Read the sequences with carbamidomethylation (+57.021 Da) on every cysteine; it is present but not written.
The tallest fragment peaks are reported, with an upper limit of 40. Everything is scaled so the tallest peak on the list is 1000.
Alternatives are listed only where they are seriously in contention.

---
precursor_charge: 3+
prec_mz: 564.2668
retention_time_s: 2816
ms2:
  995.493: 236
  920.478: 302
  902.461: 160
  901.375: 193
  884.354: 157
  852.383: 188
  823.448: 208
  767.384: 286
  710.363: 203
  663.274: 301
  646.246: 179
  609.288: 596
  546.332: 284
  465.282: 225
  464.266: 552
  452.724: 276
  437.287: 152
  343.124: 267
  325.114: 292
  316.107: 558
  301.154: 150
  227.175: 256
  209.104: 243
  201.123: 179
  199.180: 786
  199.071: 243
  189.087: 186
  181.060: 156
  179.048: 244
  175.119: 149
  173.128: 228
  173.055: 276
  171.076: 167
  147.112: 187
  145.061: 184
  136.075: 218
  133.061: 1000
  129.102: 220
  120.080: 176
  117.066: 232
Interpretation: ESGSLSPEHGPVVVHC
Reliability: fairly confident
Share of listed intensity explained: 26%
Protein match: Tyrosine-protein phosphatase non-receptor type 1 (PTPN1, P18031)
Protein positions: 200-215
Observed mass: 1689.779 Da
Order taken from the database: E1-L5, S6-E8, P11-V14
Fragment assignments: 179.048: y1, 316.107: y2, 710.363: y6, 767.384: y7, 452.724: y8++, 609.288: y11++, 199.071: b2-H2O, 343.124: b4-H2O, 189.087: a2

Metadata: Source species: Homo sapiens. Sample conditions: material: cultured cells; medium: RPMI 1640 with 10% fetal calf serum. Fragmentation = HCD.